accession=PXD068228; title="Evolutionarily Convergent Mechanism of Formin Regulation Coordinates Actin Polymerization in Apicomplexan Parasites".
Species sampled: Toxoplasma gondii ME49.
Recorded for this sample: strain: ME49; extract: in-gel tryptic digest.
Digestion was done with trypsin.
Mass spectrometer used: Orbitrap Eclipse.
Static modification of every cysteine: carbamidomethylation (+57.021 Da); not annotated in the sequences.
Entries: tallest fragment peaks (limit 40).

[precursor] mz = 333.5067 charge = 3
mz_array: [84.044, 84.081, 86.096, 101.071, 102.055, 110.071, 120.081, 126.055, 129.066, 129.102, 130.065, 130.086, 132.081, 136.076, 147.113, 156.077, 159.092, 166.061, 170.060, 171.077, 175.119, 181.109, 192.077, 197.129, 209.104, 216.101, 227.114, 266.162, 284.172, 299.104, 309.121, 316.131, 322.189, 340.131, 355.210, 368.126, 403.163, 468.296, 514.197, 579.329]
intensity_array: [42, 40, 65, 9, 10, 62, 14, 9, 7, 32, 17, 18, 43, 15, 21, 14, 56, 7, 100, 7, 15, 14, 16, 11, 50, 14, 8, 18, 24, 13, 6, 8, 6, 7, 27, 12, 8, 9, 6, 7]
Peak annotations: 84.044: Imm-E-18, 84.081: Imm-K-17, 86.096: Imm-L/I, 101.071: Imm-Q, 102.055: Imm-E, 110.071: Imm-H, 129.102: y1-18, 130.086: y1-17, 147.113: y1, 159.092: Imm-W, 266.162: y2-18, 284.172: y2, 316.131: b2, 322.189: int IAH, 355.210: y3, 403.163: b3, 468.296: y4, 514.197: b4-17, 579.329: y5-17
Proposed peptides:
- WESQIAHK: confident
Modifications: none; Theoretical neutral mass: 997.4981 Da; Mass error: +0.1 ppm; Intensity explained: 54%; Bond coverage: 6 of 7; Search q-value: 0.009; Species: Toxoplasma gondii; Observed mass: 997.498 Da; Order not fixed by the main ion series: W1-E2